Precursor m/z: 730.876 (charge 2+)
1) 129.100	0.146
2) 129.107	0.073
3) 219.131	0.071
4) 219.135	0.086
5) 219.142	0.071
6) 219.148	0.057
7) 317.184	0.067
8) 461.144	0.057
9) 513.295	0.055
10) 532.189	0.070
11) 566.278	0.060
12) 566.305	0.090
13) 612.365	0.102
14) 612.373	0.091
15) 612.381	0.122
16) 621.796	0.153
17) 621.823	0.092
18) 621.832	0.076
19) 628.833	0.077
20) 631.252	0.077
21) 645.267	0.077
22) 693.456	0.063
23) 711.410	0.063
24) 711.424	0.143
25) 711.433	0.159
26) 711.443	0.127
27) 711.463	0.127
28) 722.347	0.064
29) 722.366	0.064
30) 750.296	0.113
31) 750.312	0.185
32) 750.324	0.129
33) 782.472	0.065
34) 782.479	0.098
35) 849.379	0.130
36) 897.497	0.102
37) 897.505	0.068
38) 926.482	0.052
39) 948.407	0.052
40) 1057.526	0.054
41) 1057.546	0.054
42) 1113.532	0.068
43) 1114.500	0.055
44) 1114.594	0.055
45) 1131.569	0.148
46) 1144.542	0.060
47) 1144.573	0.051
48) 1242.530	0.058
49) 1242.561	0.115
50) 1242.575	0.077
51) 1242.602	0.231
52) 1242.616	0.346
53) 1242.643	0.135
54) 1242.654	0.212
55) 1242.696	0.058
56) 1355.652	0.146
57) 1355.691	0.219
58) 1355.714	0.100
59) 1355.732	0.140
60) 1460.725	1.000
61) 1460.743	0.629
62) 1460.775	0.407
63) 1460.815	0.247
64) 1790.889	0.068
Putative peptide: TSKPVVVADC(+57.02)GQLS (near certain)
Chemical formula: C61H105N17O22S
Share of listed intensity explained: 27%
Bond coverage: 8 of 13
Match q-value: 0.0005
Neutral mass: 1459.737 Da
Peak labels: 219.135 y2 | 750.312 y7 | 849.379 y8 | 1144.573 y11 | 317.184 b3 | 612.373 b6 | 711.443 b7 | 782.479 b8 | 897.505 b9 | 1057.526 b10 | 1242.616 b12 | 1355.691 b13 | 722.366 precursor-NH3 2+ | 1460.743 precursor | 461.144 int DC(+57.02)GQ

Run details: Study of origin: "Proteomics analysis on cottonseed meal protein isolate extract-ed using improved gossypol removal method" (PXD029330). Taxonomy: Gossypium hirsutum. Experimental condition: material: cottonseed meal protein isolate; treatment: gossypol removal (phosphoric acid in ethanol). The digestion used trypsin. MS used: TripleTOF 6600.